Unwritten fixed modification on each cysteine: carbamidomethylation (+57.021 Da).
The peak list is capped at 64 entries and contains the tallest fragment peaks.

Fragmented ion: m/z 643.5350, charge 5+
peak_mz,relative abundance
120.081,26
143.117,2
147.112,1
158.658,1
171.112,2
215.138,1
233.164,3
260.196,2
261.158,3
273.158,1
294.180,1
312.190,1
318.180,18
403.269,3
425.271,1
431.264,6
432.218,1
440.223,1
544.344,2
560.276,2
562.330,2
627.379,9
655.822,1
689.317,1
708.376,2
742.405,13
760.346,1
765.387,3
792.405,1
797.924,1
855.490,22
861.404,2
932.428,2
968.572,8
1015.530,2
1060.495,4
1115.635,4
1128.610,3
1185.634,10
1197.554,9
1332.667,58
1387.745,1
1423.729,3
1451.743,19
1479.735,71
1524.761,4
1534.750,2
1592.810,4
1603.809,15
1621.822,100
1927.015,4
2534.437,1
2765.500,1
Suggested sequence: GRPEPLDLHLGM(+15.99)FLPTLLHQATAEQQER
Confidence: 99%
Modified residues: oxidation on M12
Formula: C141H225N41O43S
Error: -0.5 ppm
Intensity explained: 77%
Bond coverage: 17 of 27
Precursor neutral mass: 3212.639 Da
Matched peaks: 120.081: immonium F; 143.117: LG-CO internal; 171.112: LG internal; 215.138: TL internal; 233.164: FL-CO internal; 261.158: FL internal; 294.180: LPT-H2O internal; 312.190: LPT internal; 425.271: LPTL internal; 432.218: y3; 440.223: b4; 560.276: y4; 562.330: PTLLH internal; 655.822: y11++; 689.317: y5; 765.387: b7; 861.404: y7; 1015.530: b9; 1060.495: y9; 1128.610: b10; 1185.634: b11; 1197.554: y10; 1332.667: b12; 1423.729: y12; 1451.743: a13; 1479.735: b13; 1524.761: y13; 1592.810: b14; 1603.809: y14-H2O; 1621.822: y14

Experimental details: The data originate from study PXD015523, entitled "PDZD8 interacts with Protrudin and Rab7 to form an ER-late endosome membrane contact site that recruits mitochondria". The sample under study is from Homo sapiens. Experimental condition: strain: HCT116; material: cells; treatment: DSP crosslinking; extract: immunoprecipitation, on-bead tryptic digest. Digestion of the proteins employed trypsin. Acquired on Q Exactive Plus. Peaks come from MaxQuant's processed lists, in which most multiply charged fragments are given as 1+.